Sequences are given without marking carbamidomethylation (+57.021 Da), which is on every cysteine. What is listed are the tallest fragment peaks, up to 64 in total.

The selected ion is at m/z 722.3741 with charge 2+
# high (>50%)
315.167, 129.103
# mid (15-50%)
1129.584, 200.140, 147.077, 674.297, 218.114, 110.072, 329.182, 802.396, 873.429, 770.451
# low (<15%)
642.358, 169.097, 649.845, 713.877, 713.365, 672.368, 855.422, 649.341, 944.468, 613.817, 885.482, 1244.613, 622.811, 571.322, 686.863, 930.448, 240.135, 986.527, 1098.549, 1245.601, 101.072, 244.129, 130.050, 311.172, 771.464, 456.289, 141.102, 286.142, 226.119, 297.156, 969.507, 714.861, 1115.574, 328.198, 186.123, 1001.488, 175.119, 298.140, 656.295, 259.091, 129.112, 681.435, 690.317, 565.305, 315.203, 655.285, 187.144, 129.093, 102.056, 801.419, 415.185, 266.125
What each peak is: 101.072 imm. Q, 102.056 imm. E, 130.050 y1-NH3, 141.102 PA-CO internal, 147.077 y1, 169.097 PA internal, 186.123 GK internal, 200.140 b2, 218.114 y2, 244.129 DK internal, 259.091 EE internal, 297.156 y3-H2O, 298.140 y3-NH3, 311.172 b3-H2O, 315.167 y3, 328.198 KAAG internal, 329.182 b3, 571.322 y6, 613.817 b12 2+, 622.811 y12 2+, 642.358 y7, 649.341 b13 2+, 649.845 b13 2+ M+1, 656.295 b6-H2O, 674.297 b6, 686.863 y13 2+, 713.365 p-H2O 2+, 770.451 y8, 802.396 b7, 855.422 b8-H2O, 873.429 b8, 885.482 y9, 944.468 b9, 969.507 y10-NH3, 986.527 y10, 1001.488 b10, 1098.549 y11-NH3, 1115.574 y11, 1129.584 b11, 1244.613 y12
Candidate: AKEETDKAAGKPAQ - near certain
Formula: C60H102N18O23 | Calculated mass: 1442.7365 Da | Precursor error: -2.0 ppm | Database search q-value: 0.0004 | Observed mass: 1442.734 Da | Order not fixed by the main ion series: none

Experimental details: The enzyme used for digestion was trypsin. The instrument in this experiment was Q Exactive HF; ions were fragmented by HCD.